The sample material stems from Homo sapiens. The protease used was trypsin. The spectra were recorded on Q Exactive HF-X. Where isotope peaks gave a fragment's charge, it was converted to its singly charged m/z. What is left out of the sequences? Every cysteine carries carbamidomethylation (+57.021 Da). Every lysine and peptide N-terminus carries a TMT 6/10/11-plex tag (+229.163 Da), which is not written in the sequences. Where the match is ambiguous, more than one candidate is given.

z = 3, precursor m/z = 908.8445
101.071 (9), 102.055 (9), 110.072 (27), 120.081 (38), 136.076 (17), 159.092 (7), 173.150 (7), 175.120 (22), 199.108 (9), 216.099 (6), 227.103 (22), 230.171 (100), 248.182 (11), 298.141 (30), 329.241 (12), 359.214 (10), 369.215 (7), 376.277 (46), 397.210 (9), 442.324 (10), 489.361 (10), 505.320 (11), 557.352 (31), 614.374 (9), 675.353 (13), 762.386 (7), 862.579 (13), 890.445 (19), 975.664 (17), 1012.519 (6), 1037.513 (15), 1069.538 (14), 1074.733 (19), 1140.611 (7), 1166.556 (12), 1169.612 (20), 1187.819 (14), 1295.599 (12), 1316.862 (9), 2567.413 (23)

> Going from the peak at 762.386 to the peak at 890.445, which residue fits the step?
Difference 128.059, in line with glutamine (Q) (residue mass 128.059).

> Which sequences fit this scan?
{"EASSASQFEELEIVLKEK": "99%"}

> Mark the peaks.
101.071 imm(Q); 102.055 imm(E); 120.081 imm(F); 230.171 intact tag; 359.214 b1; 376.277 y1; 505.320 y2; 675.353 b5; 762.386 b6; 862.579 y3; 890.445 b7; 975.664 y4; 1037.513 b8; 1074.733 y5; 1166.556 b9; 1187.819 y6; 1295.599 b10; 1316.862 y7

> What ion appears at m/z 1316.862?
What appears at m/z 1316.862 is y7, namely the last 7 residues (EIVLKEK), charge 1+.

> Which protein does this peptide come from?
Kinectin (KTN1, Q86UP2), residues 921 to 938.